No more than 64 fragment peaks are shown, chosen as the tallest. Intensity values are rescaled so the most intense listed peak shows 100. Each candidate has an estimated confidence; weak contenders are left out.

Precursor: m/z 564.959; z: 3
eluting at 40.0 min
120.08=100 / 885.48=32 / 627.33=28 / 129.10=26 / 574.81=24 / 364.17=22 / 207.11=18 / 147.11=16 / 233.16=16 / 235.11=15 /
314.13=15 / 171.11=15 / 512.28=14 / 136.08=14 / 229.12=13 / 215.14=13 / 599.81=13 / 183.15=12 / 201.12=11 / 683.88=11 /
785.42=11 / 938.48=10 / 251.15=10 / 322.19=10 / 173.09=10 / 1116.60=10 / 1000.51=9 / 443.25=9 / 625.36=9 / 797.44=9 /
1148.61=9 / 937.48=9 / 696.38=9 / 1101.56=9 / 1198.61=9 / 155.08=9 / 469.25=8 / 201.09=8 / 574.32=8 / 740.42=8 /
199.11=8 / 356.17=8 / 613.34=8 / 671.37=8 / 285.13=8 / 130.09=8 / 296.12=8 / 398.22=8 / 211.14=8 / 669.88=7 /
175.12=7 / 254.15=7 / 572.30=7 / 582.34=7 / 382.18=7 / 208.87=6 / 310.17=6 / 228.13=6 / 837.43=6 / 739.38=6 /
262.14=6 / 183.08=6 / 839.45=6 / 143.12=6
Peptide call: FSFIPTDPYIHLDK, probability 0.99
Molecular formula: C82H117N17O22; Explained intensity: 47%; Cleavages seen: 10 of 13; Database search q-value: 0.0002; Source protein: Uncharacterized protein (PMEA_00007631, A0AAU9WL43); Residues: 1440-1453; Measured neutral mass: 1691.855 Da; Order not shown by the fragments: F1-S2, P8-Y9, H11-L12
Ions assigned: 147.11 y1 | 262.14 y2 | 512.28 y4 | 625.36 y5 | 885.48 y7 | 443.25 y7^2+ | 1000.51 y8 | 1101.56 y9 | 1198.61 y10 | 599.81 y10^2+ | 235.11 b2 | 382.18 b3 | 129.10 y1-18 | 130.09 y1-17 | 364.17 b3-18 | 207.11 a2 | 296.12 internal PTD-18 | 314.13 internal PTD | 739.38 internal PYIHLD | 120.08 F immonium | 136.08 Y immonium

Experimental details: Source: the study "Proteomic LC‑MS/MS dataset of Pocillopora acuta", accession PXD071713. The sample comes from Pocillopora acuta. Sample details: material: whole larvae (pool of 10); time: stage 4 settler. The digestion used trypsin. The instrument was Q Exactive HF, and the fragmentation method was HCD.